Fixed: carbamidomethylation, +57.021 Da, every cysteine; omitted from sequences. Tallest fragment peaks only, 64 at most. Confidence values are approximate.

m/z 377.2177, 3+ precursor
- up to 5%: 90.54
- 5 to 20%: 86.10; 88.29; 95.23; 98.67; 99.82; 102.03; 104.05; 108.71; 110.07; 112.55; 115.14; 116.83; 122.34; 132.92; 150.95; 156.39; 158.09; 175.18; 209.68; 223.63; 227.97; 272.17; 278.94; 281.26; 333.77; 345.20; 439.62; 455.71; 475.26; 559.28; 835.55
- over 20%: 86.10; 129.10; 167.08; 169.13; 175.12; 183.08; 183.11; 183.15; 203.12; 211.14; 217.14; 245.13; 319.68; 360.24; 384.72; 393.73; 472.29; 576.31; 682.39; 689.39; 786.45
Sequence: IMVPITDGKR [99%]
Modifications: none; Chemical formula: C49H88N14O14S; Error: -1.1 ppm; Bond coverage: 7 of 9; From protein: Protein translocase subunit SecA (secA, A0A0T7APW0); Species: Prevotella intermedia; Observed mass: 1128.631 Da
Peak annotations: 86.10 imm(L/I), 104.05 imm(M), 158.09 y1-NH3, 175.12 y1, 183.15 int PI-CO, 211.14 int PI, 217.14 a2, 245.13 b2, 345.20 y6++, 360.24 y3, 384.72 y7-H2O++, 393.73 y7++, 475.26 y4, 559.28 y5-NH3, 576.31 y5, 689.39 y6, 786.45 y7

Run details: The analysed material came from Prevotella intermedia ATCC 25611 = DSM 20706. Sample details: strain: ATCC 25611; medium: brain-heart infusion and tryptic soy broth with hemin, vitamin K and cysteine; time: 24 h growth. Digested with trypsin. The instrument was Orbitrap Fusion Lumos.